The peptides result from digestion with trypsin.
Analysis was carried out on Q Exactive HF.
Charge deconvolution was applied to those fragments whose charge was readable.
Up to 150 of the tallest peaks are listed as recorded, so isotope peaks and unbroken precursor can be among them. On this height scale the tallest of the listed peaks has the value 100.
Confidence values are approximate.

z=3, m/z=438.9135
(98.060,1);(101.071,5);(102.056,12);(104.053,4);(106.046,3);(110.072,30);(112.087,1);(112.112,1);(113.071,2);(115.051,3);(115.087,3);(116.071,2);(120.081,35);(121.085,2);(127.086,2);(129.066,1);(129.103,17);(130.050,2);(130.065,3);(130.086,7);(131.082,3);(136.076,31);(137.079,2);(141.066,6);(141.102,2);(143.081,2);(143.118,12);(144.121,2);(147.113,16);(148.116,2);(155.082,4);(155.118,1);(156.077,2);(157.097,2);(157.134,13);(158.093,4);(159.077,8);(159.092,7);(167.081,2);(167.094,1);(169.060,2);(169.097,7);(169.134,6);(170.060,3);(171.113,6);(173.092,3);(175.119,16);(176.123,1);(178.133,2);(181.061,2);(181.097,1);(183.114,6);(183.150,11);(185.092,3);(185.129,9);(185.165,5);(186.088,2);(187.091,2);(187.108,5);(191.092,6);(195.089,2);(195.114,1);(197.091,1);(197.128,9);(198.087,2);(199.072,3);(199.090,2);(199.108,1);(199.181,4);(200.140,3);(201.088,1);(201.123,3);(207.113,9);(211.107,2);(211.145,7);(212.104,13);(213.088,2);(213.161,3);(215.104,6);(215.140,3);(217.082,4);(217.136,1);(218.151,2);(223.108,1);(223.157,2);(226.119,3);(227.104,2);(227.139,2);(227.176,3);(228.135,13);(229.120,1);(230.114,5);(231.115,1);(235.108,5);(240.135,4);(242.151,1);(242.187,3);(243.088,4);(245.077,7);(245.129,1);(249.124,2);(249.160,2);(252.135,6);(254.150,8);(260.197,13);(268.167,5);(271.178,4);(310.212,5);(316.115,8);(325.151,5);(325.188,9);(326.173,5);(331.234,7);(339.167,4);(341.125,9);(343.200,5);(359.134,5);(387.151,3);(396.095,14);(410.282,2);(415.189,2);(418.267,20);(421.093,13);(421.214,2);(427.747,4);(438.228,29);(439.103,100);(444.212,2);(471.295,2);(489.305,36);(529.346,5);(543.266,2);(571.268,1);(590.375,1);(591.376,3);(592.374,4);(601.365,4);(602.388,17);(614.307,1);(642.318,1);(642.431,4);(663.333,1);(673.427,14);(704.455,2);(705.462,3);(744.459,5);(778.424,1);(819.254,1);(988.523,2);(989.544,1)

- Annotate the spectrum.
  489.31: y5, 418.27: y4, 602.39: y6, 129.10: y1-18, 147.11: y1, 673.43: y7, 260.20: y2, 212.10: internal ASA-18, 228.14: b3, 102.06: imm(E), 316.12: internal DEA, 130.09: y1-17, 331.23: y3, 343.20: internal ALAS, 230.11: internal ASA, 744.46: y8, 387.15: internal DEAA, 201.12: y4-17^2+, 242.19: y2-18, 115.05: b2, 200.14: a3, 988.52: y10, 471.30: y5-18, 148.12: y1 iso1, 571.27: b6, 231.12: internal ASA iso1

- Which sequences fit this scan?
  GGIVDEAALASALK (very high, 99%)

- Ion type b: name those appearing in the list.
  b2, b3 and b6.

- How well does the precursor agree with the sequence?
  The m/z calculates to 438.9136, so the error is -0.3 ppm.